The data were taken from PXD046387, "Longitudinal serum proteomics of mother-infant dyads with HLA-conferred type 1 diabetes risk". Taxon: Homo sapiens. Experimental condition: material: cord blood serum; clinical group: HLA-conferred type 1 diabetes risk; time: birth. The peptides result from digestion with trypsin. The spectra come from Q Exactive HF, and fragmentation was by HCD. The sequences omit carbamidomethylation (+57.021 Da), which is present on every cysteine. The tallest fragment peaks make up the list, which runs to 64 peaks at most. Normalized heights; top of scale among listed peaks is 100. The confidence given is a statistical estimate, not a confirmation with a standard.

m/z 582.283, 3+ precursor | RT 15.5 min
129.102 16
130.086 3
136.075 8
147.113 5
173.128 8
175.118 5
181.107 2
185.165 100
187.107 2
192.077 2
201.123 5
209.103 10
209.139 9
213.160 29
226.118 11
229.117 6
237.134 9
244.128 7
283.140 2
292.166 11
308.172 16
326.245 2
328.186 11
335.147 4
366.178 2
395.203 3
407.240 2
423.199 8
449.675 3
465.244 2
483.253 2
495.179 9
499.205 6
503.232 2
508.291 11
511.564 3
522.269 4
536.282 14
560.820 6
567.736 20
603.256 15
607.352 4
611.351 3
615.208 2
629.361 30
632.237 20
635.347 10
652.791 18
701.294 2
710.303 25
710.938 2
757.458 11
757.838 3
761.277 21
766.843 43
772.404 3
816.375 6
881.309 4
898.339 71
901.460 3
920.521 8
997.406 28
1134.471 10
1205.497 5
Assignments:
y1	175.12
y2	335.15
y3	495.18
y4	632.24
y5	761.28
y6	898.34
y6(2+)	449.68
y7	997.41
y7(2+)	499.21
y8	1134.47
y8(2+)	567.74
y9	1205.50
y9(2+)	603.26
y10(2+)	652.79
y11(2+)	710.30
y12(2+)	766.84
y12(3+)	511.56
y13(2+)	816.38
b2	213.16
b3	326.25
y4-17	615.21
y6-17	881.31
y11-18(2+)	701.29
y12-18(2+)	757.84
a2	185.17
internal-AH-28	181.11
internal-LD-28	201.12
internal-AH	209.10
internal-HV-28	209.14
internal-LD	229.12
internal-HV	237.13
internal-VAH	308.17
internal-VLD	328.19
internal-VHE	366.18
internal-VAHV	407.24
internal-DVAH	423.20
internal-HVHE	503.23
Peptide: LVLDVAHVHEHCCR (99%)
Molecular formula: C73H117N25O21S2 | Backbone bonds with an ion: 13 of 13 | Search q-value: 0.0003 | Precursor neutral mass: 1743.827 Da